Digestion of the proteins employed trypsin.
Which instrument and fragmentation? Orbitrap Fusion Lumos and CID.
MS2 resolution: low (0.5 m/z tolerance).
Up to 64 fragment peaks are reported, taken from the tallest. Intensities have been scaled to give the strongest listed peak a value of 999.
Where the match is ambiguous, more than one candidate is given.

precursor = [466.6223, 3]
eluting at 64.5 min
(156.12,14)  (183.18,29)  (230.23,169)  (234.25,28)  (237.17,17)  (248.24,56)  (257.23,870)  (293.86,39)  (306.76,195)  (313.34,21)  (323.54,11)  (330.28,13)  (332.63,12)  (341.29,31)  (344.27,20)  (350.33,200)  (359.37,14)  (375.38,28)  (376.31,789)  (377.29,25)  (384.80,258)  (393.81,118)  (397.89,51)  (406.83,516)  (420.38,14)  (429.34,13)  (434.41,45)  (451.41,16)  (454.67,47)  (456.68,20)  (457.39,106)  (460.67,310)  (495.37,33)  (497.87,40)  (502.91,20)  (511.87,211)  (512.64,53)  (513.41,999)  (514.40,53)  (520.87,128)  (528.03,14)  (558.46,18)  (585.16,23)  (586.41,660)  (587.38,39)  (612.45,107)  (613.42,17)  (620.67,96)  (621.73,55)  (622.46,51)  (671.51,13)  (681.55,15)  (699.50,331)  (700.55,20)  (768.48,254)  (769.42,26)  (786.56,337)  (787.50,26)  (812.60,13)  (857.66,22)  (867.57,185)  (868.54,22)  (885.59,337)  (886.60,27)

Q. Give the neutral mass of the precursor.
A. Taking the proton mass 1.00728 off the m/z and then multiplying by 3 gives 1396.845 Da.

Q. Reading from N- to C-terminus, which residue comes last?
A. K, that is, lysine.

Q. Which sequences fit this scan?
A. [TMT6plex]-NIEISVHK[TMT6plex] (almost certain)

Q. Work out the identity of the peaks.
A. y2 = 513.41 | y2²⁺ = 257.23 | y1 = 376.31 | b3 = 586.41 | y5²⁺ = 406.83 | b5 = 786.56 | b6 = 885.59 | y4 or b4 = 699.50 | p-H2O³⁺ = 460.67 | b5-H2O²⁺ = 384.80 | b5-H2O = 768.48 | b7²⁺ = 511.87 | y4²⁺ or b4²⁺ = 350.33 | y3²⁺ = 306.76 | b6-H2O = 867.57 | b5²⁺ = 393.81 | y3 = 612.45 | b2 = 457.39 | y2 isotope = 514.40 | y5-H2O²⁺ = 397.89 | b6-H2O²⁺ = 434.41 | b3 isotope = 587.38 | y2-H2O = 495.37 | b6 isotope = 886.60 | b5 isotope = 787.50 | b5-H2O isotope = 769.42 | y1 isotope = 377.29 | b7-H2O²⁺ = 502.91 | b1 = 344.27 | y3 isotope = 613.42 | y5 = 812.60

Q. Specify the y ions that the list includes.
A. y1, y2, y3 and y5.

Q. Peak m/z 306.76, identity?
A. The peak at m/z 306.76 belongs to y3²⁺, i.e. the last 3 residues (VHK), charge 2+.